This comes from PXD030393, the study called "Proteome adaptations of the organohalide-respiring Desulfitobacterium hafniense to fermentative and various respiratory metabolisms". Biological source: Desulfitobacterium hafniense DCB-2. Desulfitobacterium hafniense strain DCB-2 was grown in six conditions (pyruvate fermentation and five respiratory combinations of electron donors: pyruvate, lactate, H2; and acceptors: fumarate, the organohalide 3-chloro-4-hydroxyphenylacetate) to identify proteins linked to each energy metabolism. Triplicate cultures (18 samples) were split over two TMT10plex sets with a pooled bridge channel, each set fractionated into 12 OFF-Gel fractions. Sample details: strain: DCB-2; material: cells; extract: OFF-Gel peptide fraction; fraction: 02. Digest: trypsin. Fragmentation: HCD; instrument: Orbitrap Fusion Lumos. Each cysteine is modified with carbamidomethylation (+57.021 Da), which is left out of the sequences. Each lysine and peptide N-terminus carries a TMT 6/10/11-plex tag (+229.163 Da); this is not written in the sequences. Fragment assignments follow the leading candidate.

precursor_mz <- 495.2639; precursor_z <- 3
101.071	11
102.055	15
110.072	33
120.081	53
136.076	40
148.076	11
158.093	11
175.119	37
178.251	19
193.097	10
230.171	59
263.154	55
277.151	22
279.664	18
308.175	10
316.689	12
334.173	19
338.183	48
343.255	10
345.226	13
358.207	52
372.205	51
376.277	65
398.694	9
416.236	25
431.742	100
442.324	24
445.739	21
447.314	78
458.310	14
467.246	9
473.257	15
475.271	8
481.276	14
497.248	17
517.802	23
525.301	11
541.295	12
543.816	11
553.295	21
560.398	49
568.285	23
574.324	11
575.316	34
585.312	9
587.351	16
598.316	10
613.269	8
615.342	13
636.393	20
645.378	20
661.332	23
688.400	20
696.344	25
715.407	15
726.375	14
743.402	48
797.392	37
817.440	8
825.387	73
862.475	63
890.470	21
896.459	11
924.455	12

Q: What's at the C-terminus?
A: Arginine, i.e. R.

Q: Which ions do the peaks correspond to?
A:
tag ion 230.171
y1 175.119
imm. H 110.072
b2 416.236
b3^2 277.151
b3 553.295
y6 688.400
b4^2 334.173
y5 587.351
imm. E 102.055
y4 458.310
y3 345.226
y1-17 158.093
a3 525.301
b5^2 398.694
y7 817.440

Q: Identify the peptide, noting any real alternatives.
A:
- EGHNETEILGR 0.99

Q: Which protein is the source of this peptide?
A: Hemerythrin-like domain-containing protein (Dhaf_1168, B8G112), residues 46 to 56.